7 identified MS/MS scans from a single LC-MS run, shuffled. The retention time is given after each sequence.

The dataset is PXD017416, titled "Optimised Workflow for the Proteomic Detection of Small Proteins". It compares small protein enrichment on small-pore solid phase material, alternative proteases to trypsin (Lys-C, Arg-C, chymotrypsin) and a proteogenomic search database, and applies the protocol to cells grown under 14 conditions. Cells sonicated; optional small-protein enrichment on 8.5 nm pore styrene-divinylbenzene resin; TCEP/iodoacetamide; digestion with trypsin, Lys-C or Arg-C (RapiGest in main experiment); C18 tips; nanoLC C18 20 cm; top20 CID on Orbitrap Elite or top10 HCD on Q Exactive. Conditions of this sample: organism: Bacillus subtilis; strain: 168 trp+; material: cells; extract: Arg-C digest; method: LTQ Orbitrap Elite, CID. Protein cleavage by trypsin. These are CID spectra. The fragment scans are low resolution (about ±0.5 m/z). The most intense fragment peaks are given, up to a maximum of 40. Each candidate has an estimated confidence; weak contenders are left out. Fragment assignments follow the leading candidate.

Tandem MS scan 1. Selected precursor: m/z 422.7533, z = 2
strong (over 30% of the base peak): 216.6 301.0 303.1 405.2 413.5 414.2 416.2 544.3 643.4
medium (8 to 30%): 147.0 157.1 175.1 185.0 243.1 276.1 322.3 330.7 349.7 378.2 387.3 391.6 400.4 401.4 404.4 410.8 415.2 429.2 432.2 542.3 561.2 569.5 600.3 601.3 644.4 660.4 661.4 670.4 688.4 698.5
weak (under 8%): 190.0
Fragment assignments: y1 (175.1), y2 (276.1), y3 (432.2), y4 (561.2), y5 (660.4), y5++ (330.7), y6++ (387.3), b2 (185.0), b5 (569.5), b6 (670.4), a2 or y1-H2O (157.1), p-H2O++ (413.5), y5 iso1 (661.4)
Best match: AIVERTR - very high, 99%
tR = 21.3 min

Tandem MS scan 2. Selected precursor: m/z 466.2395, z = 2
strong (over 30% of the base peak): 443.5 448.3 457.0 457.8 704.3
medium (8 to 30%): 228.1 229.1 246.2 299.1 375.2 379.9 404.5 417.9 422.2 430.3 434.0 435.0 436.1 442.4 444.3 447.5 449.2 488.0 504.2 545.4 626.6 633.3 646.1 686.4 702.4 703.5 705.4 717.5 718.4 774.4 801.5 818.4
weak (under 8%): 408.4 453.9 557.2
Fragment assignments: y2 (246.2), y3 (375.2), y4 (504.2), y5 (633.3), y6 (704.3), y7 (818.4), b2 (228.1), b3 (299.1), b5 (557.2), b6 or y6-H2O (686.4), p-H2O++ (457.0), y6 iso1 (705.4)
Best match: LNAEEEVK - very high, 99%
tR = 32.4 min

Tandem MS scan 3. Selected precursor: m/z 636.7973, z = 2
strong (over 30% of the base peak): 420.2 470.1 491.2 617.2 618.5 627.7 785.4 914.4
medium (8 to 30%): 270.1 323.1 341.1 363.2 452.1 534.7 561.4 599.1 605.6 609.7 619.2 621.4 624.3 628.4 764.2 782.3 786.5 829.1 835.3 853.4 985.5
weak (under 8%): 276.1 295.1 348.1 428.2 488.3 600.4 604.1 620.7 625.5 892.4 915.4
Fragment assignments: y2 (276.1), y3 (363.2), y4 (420.2), y5 (491.2), y7 (785.4), y8 (914.4), y9 (985.5), b5 (488.3), b7 (782.3), b8 (853.4), b3-H2O (270.1), b4-H2O (341.1), b5-H2O (470.1), b6-H2O (617.2), b7-H2O (764.2), b8-H2O (835.3), b9-H2O (892.4), p-H2O++ (627.7), y7 iso1 (786.5), y8 iso1 (915.4)
Best match: EGTAEFFAGSTR - very high, 99%
tR = 82.0 min

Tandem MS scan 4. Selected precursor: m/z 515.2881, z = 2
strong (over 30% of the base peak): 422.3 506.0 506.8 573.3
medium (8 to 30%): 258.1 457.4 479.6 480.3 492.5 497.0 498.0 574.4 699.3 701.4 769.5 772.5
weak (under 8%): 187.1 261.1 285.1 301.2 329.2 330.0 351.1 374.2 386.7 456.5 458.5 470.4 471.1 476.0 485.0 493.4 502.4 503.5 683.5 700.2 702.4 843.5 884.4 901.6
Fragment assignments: y2 (261.1), y3 (374.2), y4 (502.4), y5 (573.3), y6 (701.4), y7 (772.5), y8 (843.5), y8++ (422.3), y9++ (479.6), b2 (187.1), b3 (258.1), b4 (329.2), b5 (457.4), b8 (769.5), y6-H2O (683.5), a4 (301.2), p-H2O++ (506.0), b5 iso1 (458.5), y5 iso1 (574.4), y6 iso1 (702.4)
Best match: ADAAKAQLNK - very high, 99%
tR = 16.7 min

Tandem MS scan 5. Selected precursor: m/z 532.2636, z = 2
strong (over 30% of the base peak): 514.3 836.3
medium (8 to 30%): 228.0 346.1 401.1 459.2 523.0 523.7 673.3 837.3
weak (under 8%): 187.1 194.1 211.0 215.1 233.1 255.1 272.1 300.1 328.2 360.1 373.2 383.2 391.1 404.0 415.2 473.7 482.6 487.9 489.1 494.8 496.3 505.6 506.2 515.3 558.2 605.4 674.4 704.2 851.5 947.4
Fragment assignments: y3 (360.1), y4 (459.2), y5 (558.2), y6 (673.3), y7 (836.3), y8++ (482.6), b2 (228.0), b3 (391.1), b4 (506.2), b5 (605.4), b6 (704.2), b7 (851.5), y8-NH3 (947.4), b2-NH3 (211.0), b3-H2O (373.2), b4-NH3 (489.1), p-H2O++ (523.0), y6 iso1 (674.4), y7 iso1 (837.3)
Best match: VQYDVVFHG - very high, 99%
tR = 94.5 min

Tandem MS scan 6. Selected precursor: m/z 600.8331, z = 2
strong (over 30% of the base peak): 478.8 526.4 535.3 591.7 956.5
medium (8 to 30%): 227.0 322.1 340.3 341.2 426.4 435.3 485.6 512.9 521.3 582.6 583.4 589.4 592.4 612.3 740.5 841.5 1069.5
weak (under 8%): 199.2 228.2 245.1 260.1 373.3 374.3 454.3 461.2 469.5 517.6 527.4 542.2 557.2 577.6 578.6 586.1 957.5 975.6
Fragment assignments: y2 (245.1), y4 (461.2), y5 (589.4), b5 (612.3), b6 (740.5), b7 (841.5), b8 (956.5), b8++ (478.8), b9 (1069.5), y2-H2O (227.0), b9-H2O++ (526.4), b9++ or y9-H2O++ (535.3), p-H2O++ (591.7), b8 iso1 (957.5)
Best match: IRNEVQTDLI - very high, 99%
tR = 92.9 min

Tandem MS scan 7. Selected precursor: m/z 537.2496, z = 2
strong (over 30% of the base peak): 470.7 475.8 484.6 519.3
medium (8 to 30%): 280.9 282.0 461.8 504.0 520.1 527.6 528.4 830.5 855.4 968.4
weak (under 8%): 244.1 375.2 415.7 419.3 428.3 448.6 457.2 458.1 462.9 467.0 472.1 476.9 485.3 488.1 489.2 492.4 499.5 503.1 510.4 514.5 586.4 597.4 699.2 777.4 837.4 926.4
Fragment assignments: y4 (457.2), y5 (586.4), y6 (699.2), y7 (830.5), y7++ (415.7), b2 (244.1), b3 (375.2), b4 (488.1), b7 (855.4), b8 (968.4), b8++ (484.6), y8-H2O++ (470.7), b7-H2O (837.4), b8-H2O++ (475.8), p-H2O++ (528.4)
Best match: DQMIEHTIS - very high, 99%
tR = 61.4 min